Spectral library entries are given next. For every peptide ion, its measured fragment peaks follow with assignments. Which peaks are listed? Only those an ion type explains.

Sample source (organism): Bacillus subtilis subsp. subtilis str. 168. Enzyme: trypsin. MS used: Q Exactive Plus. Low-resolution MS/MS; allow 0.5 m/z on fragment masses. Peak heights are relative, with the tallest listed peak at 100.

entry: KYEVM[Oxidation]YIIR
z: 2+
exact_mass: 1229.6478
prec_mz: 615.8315
mz: [175.2,275.2,288.1,292.2,401.3,403.3,502.2,520.4,564.5,565.4,711.3,712.5,810.4,811.5,939.4,940.5,943.5,944.7,1038.6,1039.7,1102.6,1103.5]
intensity: [3,12,4,9,6,15,6,7,18,5,32,10,45,14,97,29,6,3,43,29,100,53]
ion: ["y1","b2-NH3","y2","b2","y3","b3-H2O","b4-H2O","b4","y4","y4 isotope","y5","y5 isotope","y6","y6 isotope","y7","y7 isotope","b7","b7 isotope","b8-H2O","b8-H2O isotope","y8","y8 isotope"]
Posterior probability: 0.99

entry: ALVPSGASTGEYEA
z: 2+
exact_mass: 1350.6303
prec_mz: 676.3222
mz: [284.1,382.2,596.4,756.5,1068.4,1069.6,1133.5]
intensity: [14,8,38,10,100,30,6]
ion: ["b3","y3","b7","y7","y11","y11 isotope","b12"]
Posterior probability: 0.99

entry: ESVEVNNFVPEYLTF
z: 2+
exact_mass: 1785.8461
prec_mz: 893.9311
mz: [769.3,770.5,919.2,920.2,1000.2,1018.3,1019.4,1129.3,1243.4,1407.5,1520.6]
intensity: [100,4,10,2,26,87,9,2,11,4,9]
ion: ["y6","y6 isotope","b8","b8 isotope","b9-H2O","b9","b9 isotope","y9","y10","b12","b13"]
Posterior probability: 0.99

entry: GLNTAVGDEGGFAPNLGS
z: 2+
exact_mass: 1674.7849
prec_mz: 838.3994
mz: [386.1,439.4,470.3,487.3,488.4,538.4,556.2,558.4,595.3,710.4,930.3,948.6,1063.6,1100.5,1118.5,1120.4,1121.4,1171.5,1189.5,1190.5,1201.6,1219.5,1290.7,1382.6,1400.7]
intensity: [3,4,7,45,5,33,54,52,13,5,3,9,5,31,79,100,32,31,86,20,6,36,14,4,6]
ion: ["b4","b5-H2O","y5-NH3","y5","y5 isotope","b6-H2O","b6","y6","b7-H2O","b8-H2O","y10-H2O","y10","y11","b12-H2O","b12","y12","y12 isotope","b13-H2O","b13","b13 isotope","y13-H2O","y13","y14","b15-H2O","b15"]
Posterior probability: 0.99